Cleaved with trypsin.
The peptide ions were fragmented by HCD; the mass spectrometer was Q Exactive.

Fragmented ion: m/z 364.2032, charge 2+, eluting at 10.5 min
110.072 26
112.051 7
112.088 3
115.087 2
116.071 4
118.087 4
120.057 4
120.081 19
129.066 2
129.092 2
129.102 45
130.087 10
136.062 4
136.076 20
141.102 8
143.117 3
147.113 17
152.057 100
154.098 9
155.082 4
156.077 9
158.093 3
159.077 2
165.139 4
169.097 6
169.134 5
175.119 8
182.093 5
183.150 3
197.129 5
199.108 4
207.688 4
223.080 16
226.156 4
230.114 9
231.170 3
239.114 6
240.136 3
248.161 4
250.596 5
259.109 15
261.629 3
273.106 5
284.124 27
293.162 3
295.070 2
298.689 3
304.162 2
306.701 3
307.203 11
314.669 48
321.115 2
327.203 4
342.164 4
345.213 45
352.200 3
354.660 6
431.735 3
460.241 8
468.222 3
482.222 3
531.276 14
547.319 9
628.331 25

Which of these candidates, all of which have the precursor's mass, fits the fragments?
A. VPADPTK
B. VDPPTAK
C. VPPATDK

Answer: A (VPADPTK). Matching the b and y ions to the spectrum gives 8 for A, 3 for B and 5 for C.

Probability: 0.99
Fragment ions: y(1)-H2O at 129.102; y(1)-NH3 at 130.087; y(1) at 147.113; a(2) at 169.134; b(2) at 197.129; y(2) at 248.161; internal PAD at 284.124; y(6)^2 at 314.669; y(3)-H2O at 327.203; y(3) at 345.213; y(4) at 460.241; internal PADPT at 482.222; y(5) at 531.276; y(6) at 628.331